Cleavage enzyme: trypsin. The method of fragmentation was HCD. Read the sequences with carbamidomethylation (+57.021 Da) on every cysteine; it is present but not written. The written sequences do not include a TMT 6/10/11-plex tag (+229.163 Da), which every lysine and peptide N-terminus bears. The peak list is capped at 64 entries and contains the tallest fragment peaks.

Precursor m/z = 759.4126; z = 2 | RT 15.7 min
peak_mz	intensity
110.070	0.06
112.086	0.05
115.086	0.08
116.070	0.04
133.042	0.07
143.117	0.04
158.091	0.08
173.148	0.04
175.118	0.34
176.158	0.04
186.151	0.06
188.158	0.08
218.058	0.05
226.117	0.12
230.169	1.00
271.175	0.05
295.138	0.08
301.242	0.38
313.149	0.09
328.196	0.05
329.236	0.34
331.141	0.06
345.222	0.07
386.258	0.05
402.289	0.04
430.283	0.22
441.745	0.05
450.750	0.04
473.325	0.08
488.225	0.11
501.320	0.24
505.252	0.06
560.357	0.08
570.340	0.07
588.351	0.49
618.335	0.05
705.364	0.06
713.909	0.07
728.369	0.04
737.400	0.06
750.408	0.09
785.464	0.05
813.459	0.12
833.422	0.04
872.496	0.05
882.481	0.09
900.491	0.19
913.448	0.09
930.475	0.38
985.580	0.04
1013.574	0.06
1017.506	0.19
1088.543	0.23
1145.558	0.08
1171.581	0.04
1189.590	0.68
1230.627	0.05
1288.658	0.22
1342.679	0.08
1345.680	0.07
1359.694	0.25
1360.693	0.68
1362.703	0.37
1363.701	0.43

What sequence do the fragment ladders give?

For the precursor at m/z 759.4126 in charge state 2+, the neutral mass is 1516.811 Da.

y ladder from the C-terminus, baseline water + proton = 19.018:
y1 175.118: +156.100 = R
y3 345.222: +170.104 = perhaps A + V, or G + L/I (order unknown)
y4 505.252: +160.030 = C(+57.02)
y5 618.335: +113.083 = L/I
y6 705.364: +87.029 = S
y7 833.422: +128.058 = Q
y8 930.475: +97.053 = P
y9 1017.506: +87.031 = S
y10 1088.543: +71.037 = A
y11 1189.590: +101.047 = T
What is left from the last y ion to MH+: 328.23 = V with the terminal +229.16

b ladder from the N-terminus, baseline proton = 1.007:
b1 329.236: +328.229 = V with the terminal +229.16
b2 430.283: +101.047 = T
b3 501.320: +71.037 = A
b4 588.351: +87.031 = S
b6 813.459: +225.108 = perhaps P + Q (order unknown)
b7 900.491: +87.032 = S
b8 1013.574: +113.083 = L/I
b10 1230.627: +217.053 = perhaps C(+57.02) + G (order unknown)
Remaining mass between the last b ion and MH+ - H2O: 269.18 = perhaps L/I + R (order unknown)

Between the cleavages of b 1230.627 and y 345.222, by the precursor mass: 57.02 = G
Between the cleavages of b 1230.627 and y 175.118, by the precursor mass: 113.08 = L/I

VTASPQSLCGLR, calculated mass 1516.823 Da, is the peptide that was matched. Caveat: nothing in these steps tells L from I.

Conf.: 0.99
Marked peaks: imm. R-NH3 at 112.086 | imm. C(cam) at 133.042 | y1-NH3 at 158.091 | y1 at 175.118 | internal CG at 218.058 | internal PQ at 226.117 | cleaved tag at 230.169 | y2-NH3 at 271.175 | internal SPQ-H2O at 295.138 | a1 at 301.242 | internal SPQ at 313.149 | y3-NH3 at 328.196 | b1 at 329.236 | internal LCG at 331.141 | y3 at 345.222 | a2 at 402.289 | b2 at 430.283 | a3 at 473.325 | y4-NH3 at 488.225 | b3 at 501.320 | y4 at 505.252 | a4 at 560.357 | b4-H2O at 570.340 | b4 at 588.351 | y5 at 618.335 | y6 at 705.364 | parent-H2O^2+ at 750.408 | a6 at 785.464 | b6 at 813.459 | y7 at 833.422 | a7 at 872.496 | b7-H2O at 882.481 | b7 at 900.491 | y8-NH3 at 913.448 | y8 at 930.475 | a8 at 985.580 | b8 at 1013.574 | y9 at 1017.506 | y10 at 1088.543 | y11-H2O at 1171.581 | y11 at 1189.590 | b10 at 1230.627